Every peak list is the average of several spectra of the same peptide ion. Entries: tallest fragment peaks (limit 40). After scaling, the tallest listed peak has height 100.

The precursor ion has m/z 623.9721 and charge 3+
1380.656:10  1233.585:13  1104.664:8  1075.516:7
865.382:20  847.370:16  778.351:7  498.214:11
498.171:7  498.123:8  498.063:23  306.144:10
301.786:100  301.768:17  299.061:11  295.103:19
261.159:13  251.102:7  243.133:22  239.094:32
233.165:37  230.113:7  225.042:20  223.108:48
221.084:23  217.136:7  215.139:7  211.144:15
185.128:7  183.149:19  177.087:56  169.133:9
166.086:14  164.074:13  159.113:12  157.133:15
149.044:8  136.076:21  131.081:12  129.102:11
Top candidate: SYFAHATSPLTGFLEASA
Estimated probability: 0.90
Mods: none; Formula: C86H124N20O27; Calculated monoisotopic mass: 1868.8945 Da; Share of listed intensity explained: 31%; Species: Escherichia coli
Assigned peaks: 136.076 = Y immonium, 177.087 = y2, 223.108 = a2, 230.113 = y3-H2O, 251.102 = b2, 306.144 = int(TGF), 778.351 = b7, 847.370 = b8-H2O, 865.382 = b8, 1075.516 = b10, 1233.585 = b12, 1380.656 = b13

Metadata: The biological source of the sample is Escherichia coli. Dissociation method: HCD.